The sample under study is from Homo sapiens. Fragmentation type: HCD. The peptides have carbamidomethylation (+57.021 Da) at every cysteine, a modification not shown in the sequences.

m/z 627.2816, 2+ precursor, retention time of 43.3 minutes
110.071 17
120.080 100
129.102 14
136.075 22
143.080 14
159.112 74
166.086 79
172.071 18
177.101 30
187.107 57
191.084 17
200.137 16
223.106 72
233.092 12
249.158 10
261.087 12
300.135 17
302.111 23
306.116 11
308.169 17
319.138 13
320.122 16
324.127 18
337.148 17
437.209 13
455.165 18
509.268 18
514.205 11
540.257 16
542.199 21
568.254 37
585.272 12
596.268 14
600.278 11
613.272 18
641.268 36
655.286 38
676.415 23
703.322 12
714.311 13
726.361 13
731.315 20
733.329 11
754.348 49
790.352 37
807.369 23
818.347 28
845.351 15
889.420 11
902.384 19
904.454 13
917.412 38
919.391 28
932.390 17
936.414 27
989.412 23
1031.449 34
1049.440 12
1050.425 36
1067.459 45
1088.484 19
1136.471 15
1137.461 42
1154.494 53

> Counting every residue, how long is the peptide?
Residues: 11.

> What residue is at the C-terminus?
Phenylalanine, written F.

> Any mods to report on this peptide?
No, none.

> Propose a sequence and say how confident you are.
VSMEGHLYNGF (firm, 99%)

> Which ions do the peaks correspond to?
166.086  y(1)
223.106  y(2)
337.148  y(3)
807.369  y(7)
936.414  y(8)
1067.459  y(9)
1154.494  y(10)
187.107  b(2)
641.268  b(6)
754.348  b(7)
917.412  b(8)
1031.449  b(9)
1088.484  b(10)
319.138  y(3)-H2O
320.122  y(3)-NH3
596.268  y(5)-NH3
733.329  y(6)-NH3
790.352  y(7)-NH3
919.391  y(8)-NH3
1049.440  y(9)-H2O
1050.425  y(9)-NH3
1136.471  y(10)-H2O
1137.461  y(10)-NH3
300.135  b(3)-H2O
159.112  a(2)
613.272  a(6)
726.361  a(7)
889.420  a(8)
172.071  int. NG
233.092  int. ME-CO
261.087  int. ME
306.116  int. EGH-H2O
308.169  int. GHL
324.127  int. EGH
437.209  int. EGHL
455.165  int. MEGH
110.071  immonium H
120.080  immonium F
136.075  immonium Y

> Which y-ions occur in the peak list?
y1, y2, y3, y7, y8, y9 and y10.

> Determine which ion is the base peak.
That peak, m/z 120.080, is immonium F: the immonium ion of phenylalanine.

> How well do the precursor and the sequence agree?
The computed m/z is 627.2846; the error is therefore -4.8 ppm.

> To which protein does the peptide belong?
Transport and Golgi organization protein 2 homolog (TANGO2, Q6ICL3), residues 109 to 119.